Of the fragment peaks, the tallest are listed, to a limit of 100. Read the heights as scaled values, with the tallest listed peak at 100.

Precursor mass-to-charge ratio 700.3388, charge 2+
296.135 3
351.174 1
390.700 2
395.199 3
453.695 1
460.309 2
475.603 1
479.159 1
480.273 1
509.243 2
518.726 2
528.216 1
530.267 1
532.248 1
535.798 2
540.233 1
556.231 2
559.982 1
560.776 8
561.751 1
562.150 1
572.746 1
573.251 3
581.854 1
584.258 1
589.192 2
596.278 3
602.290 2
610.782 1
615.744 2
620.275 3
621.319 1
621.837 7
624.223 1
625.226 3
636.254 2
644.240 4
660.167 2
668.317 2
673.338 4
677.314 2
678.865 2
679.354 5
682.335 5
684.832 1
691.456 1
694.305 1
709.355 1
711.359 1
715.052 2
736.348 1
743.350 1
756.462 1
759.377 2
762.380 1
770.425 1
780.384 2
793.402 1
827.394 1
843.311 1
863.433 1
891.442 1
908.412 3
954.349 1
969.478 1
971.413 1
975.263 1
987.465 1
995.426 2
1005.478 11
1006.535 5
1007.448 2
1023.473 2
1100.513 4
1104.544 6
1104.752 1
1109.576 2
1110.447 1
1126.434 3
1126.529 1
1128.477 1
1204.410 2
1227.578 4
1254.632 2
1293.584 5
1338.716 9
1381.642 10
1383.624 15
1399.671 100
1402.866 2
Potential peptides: {"SAHVNSLAQDETK": "90%"}
Modifications: none
Molecular formula: C57H94N18O23
Theoretical neutral mass: 1398.6739 Da
Precursor error: -7.8 ppm
Explained intensity: 45%
Measured neutral mass: 1398.663 Da
Fragment annotation:
m/z 620.275: y5+
m/z 891.442: y8+ +SLA
m/z 1005.478: y9+ +N
m/z 1104.544: y10+ +V
m/z 621.319: y11++ +H
m/z 296.135: b3+ +SAH
m/z 395.199: b4+ +V
m/z 509.243: b5+ +N
m/z 596.278: b6+ +S
m/z 709.355: b7+ +L
m/z 780.384: b8+ +A
m/z 390.700: b8++
m/z 1023.473: b10+ +QD
m/z 602.290: y5-H2O+
m/z 987.465: y9-H2O+
m/z 762.380: b8-H2O+
m/z 1399.671: precursor+

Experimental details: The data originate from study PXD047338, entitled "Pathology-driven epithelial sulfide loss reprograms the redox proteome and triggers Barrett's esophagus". Sampled organism(s): Homo sapiens. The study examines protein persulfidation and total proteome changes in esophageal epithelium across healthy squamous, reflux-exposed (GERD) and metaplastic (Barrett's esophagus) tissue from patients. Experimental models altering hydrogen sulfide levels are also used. Experimental condition: material: esophageal biopsy. Protease used: trypsin. Mass spectrometer used: timsTOF Pro 2.